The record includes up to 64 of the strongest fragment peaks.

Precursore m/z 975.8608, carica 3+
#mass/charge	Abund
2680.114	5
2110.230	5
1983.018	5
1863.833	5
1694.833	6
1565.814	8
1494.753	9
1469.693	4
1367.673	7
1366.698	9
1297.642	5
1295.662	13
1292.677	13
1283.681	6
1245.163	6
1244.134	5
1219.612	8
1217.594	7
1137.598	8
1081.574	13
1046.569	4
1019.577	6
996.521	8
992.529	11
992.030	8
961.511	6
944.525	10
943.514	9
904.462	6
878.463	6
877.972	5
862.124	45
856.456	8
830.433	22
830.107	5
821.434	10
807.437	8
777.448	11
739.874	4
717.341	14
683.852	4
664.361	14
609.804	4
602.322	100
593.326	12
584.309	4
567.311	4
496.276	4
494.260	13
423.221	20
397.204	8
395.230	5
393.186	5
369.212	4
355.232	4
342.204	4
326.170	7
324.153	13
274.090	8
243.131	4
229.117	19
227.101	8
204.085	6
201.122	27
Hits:
  DLLPPEVAVALLEAQAGTGHIIDPATSAR (prob. 0.99)
Mods: none; Formula: C129H213N35O42; Theoretical neutral mass: 2924.5607 Da; Precursor mass error: -0.1 ppm; Intensity explained: 70%; Backbone bonds with an ion: 14 of 28; Source protein: Plectin (PLEC, A0A8I3N0L9); Location: 3126-3154; Measured neutral mass: 2924.561 Da; Residues whose order the peaks leave open: D1-L2, P4-V7, A8-V9, A10-L11, E13-A14, G17-T18, G19-H20, P24-R29
Marked peaks:
mz,ion
602.322,y6+
862.124,y26+++
201.122,a2+
830.433,y8+
423.221,int. PPEV
229.117,b2+
717.341,y7+
324.153,int. PPE
1081.574,y22++
1295.662,y13+
494.260,int. PPEVA
1292.677,y26++
593.326,int. PPEVAV
992.529,b20++ 13C
944.525,y9+ 13C
943.514,y9+
1494.753,y15+
1366.698,y14+
227.101,int. PE
1137.598,y11+
992.030,b20++
996.521,y20++
397.204,int. PEVA
326.170,int. PEV
1694.833,y17+
1283.681,y26-H2O++
904.462,y18++
567.311,int. PEVAVA
584.309,y6-H2O+
355.232,int. AVAL
496.276,int. PEVAV
243.131,int. LE
683.852,y14++

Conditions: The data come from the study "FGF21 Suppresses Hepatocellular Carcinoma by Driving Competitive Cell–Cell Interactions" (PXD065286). Organism(s): Canis lupus familiaris. Experimental condition: strain: MDCK; material: cells; genotype: FLAG-tagged ASK1 stable expression with tetracycline-inducible Scrib shRNA; extract: biotin switch, anti-FLAG immunoprecipitation of ASK1, trypsin digest. Protease: trypsin. Source instrument: Q Exactive.